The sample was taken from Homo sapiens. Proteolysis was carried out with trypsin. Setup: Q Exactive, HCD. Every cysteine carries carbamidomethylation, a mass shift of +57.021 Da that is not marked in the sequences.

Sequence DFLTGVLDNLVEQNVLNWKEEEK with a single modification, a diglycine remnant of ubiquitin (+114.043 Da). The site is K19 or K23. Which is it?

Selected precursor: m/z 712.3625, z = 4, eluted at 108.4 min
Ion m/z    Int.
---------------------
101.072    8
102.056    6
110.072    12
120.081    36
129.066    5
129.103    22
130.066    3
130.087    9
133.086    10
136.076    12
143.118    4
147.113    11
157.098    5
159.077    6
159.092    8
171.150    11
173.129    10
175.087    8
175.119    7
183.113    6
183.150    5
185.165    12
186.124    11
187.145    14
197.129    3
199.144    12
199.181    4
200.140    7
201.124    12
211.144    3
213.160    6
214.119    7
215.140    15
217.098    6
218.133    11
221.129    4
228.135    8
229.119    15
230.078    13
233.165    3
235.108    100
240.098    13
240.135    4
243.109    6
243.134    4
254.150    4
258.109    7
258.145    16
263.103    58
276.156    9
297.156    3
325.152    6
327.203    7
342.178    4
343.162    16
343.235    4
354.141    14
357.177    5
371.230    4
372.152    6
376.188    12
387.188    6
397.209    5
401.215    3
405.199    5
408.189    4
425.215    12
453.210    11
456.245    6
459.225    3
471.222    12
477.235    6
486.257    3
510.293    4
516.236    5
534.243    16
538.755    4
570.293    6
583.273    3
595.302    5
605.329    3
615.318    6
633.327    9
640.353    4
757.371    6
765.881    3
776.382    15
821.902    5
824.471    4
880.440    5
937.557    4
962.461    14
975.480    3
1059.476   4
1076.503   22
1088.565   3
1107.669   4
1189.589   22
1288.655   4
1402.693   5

Looking at y_1 at 147.113, y_2 at 276.156 and y_4 at 534.243, the match is with K19, not with K23. The peptide is DFLTGVLDNLVEQNVLNWK(+114.04)EEEK; the site is K19.

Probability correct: 0.99
Interpreted peaks:
101.072 → immonium Q
102.056 → immonium E
120.081 → immonium F
129.103 → y_1-H2O
130.066 → y_2-NH3^2
130.087 → y_1-NH3
147.113 → y_1
157.098 → internal GV
159.077 → internal TG
159.092 → immonium W
185.165 → internal VL-CO
186.124 → internal NV-CO
187.145 → internal LT-CO
197.129 → internal LT-H2O
200.140 → internal NL-CO
201.124 → internal LD-CO
213.160 → internal VL
214.119 → internal NV
215.140 → internal LT
228.135 → internal NL
229.119 → internal LD
230.078 → internal DN
235.108 → a_2
240.098 → internal EQ-H2O
243.109 → internal QN
258.109 → internal EQ
258.145 → y_2-H2O
263.103 → b_2
276.156 → y_2
327.203 → internal NLV
342.178 → internal QNV
343.162 → internal LDN
354.141 → internal EQN-H2O
357.177 → internal VEQ
371.230 → internal LTGV
372.152 → internal EQN
376.188 → b_3
387.188 → y_3-H2O
405.199 → y_3
456.245 → internal LDNL
459.225 → b_4-H2O
471.222 → internal VEQN
477.235 → b_4
534.243 → y_4
538.755 → y_7^2
595.302 → y_8^2
605.329 → a_6
615.318 → b_6-H2O
633.327 → b_6
757.371 → y_11-NH3^2
765.881 → y_11^2
776.382 → y_5
962.461 → y_6
975.480 → b_9
1059.476 → y_7-NH3
1076.503 → y_7
1088.565 → b_10
1189.589 → y_8
1288.655 → y_9
1402.693 → y_10